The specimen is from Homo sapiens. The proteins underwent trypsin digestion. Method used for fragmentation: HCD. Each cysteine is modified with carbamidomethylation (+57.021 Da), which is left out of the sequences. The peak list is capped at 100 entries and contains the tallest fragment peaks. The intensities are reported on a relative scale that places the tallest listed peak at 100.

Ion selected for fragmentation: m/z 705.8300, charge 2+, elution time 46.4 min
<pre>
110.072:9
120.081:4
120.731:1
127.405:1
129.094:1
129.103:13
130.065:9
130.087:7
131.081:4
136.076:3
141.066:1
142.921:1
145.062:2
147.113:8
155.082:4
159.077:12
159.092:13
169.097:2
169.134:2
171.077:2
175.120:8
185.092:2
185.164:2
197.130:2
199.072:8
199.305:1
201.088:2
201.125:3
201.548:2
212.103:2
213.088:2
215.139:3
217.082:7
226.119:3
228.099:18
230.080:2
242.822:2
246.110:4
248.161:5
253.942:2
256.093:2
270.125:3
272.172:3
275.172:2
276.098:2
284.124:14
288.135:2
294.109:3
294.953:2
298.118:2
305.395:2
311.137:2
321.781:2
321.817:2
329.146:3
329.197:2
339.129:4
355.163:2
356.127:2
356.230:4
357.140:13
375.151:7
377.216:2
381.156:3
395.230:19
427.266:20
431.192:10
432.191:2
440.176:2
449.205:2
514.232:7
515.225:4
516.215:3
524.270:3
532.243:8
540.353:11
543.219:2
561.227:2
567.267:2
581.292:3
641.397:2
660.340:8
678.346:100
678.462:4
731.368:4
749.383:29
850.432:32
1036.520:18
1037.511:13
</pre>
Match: TGSEWTAPGEFTK
Chance of being right: 0.99
Modifications: none; Formula: C63H91N15O22; Calculated monoisotopic mass: 1409.6463 Da; Precursor error: -0.6 ppm; Share of listed intensity explained: 69%; Source protein: N-acetyl-beta-glucosaminyl-glycoprotein 4-beta-N-acetylgalactosaminyltransferase 1 (B4GALNT4, Q76KP1); Protein positions: 213-225; Protein's organism: Homo sapiens
Peaks accounted for: 678.346 y6; 850.432 y8; 749.383 y7; 395.230 y3; 228.099 b3-H2O; 1036.520 y9; 284.124 internal PGE; 159.092 imm. W; 129.103 y1-H2O; 357.140 b4-H2O; 159.077 b2; 431.192 internal PGEF; 147.113 y1; 660.340 y6-H2O; 532.243 internal PGEFT; 199.072 internal SE-H2O; 217.082 internal SE; 130.087 y1-NH3; 375.151 b4; 248.161 y2; 155.082 internal PG; 246.110 b3; 131.081 a2; 120.081 imm. F; 731.368 y7-H2O; 524.270 y4; 226.119 internal APG; 581.292 y5; 270.125 internal WT-H2O; 543.219 b5-H2O; 377.216 y3-H2O; 288.135 internal WT; 561.227 b5; 355.163 internal APGE; 145.062 internal GS; 169.097 internal AP; 141.066 b2-H2O